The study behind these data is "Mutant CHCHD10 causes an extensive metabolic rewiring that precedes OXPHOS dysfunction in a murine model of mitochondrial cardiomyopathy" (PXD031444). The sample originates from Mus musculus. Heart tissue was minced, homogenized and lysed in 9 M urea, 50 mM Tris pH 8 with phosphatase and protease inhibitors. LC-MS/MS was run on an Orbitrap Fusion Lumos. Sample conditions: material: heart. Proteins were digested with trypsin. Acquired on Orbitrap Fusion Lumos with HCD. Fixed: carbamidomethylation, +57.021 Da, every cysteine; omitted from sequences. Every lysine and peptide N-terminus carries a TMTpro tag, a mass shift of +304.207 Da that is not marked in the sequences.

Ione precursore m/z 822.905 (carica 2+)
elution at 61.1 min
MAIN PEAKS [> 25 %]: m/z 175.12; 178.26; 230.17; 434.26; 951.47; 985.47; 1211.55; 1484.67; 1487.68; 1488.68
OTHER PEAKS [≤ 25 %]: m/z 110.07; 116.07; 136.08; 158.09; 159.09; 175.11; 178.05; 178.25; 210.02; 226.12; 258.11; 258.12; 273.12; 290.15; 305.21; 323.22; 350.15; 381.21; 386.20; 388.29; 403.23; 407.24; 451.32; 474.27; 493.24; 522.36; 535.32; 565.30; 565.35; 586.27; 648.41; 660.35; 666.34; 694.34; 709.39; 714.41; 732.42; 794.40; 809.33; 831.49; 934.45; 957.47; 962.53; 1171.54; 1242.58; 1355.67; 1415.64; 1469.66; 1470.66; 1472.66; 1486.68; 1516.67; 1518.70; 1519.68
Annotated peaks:
136.08 immonium Y
158.09 y1-NH3
159.09 immonium W
175.12 y1
258.11 int. EQ
258.12 int. WA
273.12 y2-NH3
290.15 y2
305.21 whole tag
350.15 int. YW
386.20 y3-NH3
403.23 y3
434.26 b1
474.27 y4
565.30 b2
660.35 y5
666.34 a3
694.34 b3
934.45 y7-NH3
951.47 y7
957.47 a5
985.47 b5
1171.54 b6
1211.55 y9
1242.58 b7
1355.67 b8
Matches:
- EMEQYWAIDR (high, 99%)
Chemical formula: C67[13C]7H110N16[15N]2O22S
Calculated mass: 1643.7938 Da
Protein match: Complement component C8 beta chain (C8b, Q8BH35)
Residues: 164-173
Protein's organism: Mus musculus
Precursor neutral mass: 1643.795 Da
Stretches of unproven order: Q4-Y5